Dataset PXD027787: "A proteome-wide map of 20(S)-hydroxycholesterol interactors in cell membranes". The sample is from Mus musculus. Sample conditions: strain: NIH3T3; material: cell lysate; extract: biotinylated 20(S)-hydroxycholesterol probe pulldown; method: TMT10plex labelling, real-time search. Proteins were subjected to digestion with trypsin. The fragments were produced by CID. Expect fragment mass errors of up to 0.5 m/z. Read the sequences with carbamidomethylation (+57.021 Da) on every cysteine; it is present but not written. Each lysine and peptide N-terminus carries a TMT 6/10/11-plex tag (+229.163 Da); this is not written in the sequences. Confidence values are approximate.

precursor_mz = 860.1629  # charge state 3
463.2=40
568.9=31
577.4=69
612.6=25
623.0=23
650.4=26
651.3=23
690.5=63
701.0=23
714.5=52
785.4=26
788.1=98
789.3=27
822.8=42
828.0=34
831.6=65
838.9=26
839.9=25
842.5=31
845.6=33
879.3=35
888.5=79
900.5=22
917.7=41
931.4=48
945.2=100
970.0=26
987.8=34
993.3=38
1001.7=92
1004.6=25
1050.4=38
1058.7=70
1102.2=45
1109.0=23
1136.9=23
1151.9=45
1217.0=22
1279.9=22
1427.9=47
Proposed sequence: RPIVEQALYQFSNLLNSK
Posterior probability: 99%
Chemical formula: C112[13C]8H194N28[15N]2O32
Calculated monoisotopic mass: 2577.4685 Da
Matched intensity: 64%
Precursor neutral mass: 2577.467 Da
Order not shown by the fragments: R1-L8
Assigned peaks:
463.2,y2+
568.9,b8++
577.4,y3+
650.4,b9++
690.5,y4+
714.5,b10++
788.1,b11++
831.6,b12++
888.5,b13++
900.5,y6-NH3+
917.7,y6+
945.2,b14++
1001.7,b15++
1004.6,y7+
1058.7,b16++
1102.2,b17++
1136.9,b8+
1151.9,y8+
1279.9,y9+
1427.9,b10+